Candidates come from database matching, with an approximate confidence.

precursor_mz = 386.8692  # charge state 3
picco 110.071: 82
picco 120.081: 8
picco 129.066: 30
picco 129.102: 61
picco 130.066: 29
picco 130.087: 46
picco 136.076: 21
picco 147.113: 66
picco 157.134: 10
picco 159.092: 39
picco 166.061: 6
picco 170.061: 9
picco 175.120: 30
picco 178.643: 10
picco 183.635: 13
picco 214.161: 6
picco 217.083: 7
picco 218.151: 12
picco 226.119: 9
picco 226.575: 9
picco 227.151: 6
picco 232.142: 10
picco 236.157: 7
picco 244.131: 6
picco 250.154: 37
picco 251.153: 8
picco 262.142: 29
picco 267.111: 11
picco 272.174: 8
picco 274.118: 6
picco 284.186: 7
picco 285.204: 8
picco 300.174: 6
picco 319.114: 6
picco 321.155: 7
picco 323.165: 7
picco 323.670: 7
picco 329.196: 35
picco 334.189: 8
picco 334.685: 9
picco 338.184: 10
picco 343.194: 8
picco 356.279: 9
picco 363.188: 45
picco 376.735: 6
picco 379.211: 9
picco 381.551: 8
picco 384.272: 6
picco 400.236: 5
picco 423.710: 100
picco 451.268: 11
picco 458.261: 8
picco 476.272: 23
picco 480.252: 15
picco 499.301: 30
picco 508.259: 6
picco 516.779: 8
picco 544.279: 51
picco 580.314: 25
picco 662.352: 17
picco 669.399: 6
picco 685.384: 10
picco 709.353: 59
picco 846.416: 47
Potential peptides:
  AGAIHEEIYR (confident)
Calculated monoisotopic mass: 1157.5829 Da
Precursor mass error: +2.5 ppm
Bonds covered: 9 of 9
Observed mass: 1157.586 Da
Order not fixed by the main ion series: none
Peak assignments: 423.710 [y6 2+], 110.071 [H immonium], 709.353 [y5], 544.279 [y9 2+], 846.416 [y6], 363.188 [y9 3+], 129.066 [b2], 175.120 [y1], 580.314 [y4], 136.076 [Y immonium], 480.252 [y7 2+], 451.268 [y3], 338.184 [y2], 379.211 [internal GAIH], 321.155 [y2-NH3]

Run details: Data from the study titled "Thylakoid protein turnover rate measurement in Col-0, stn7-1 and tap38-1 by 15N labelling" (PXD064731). Sample species: Arabidopsis thaliana. Sample details: strain: Col-0; genotype: wild type; treatment: 15N metabolic labelling. For digestion, trypsin was used. Acquisition details: instrument Orbitrap Exploris 240, fragmentation HCD.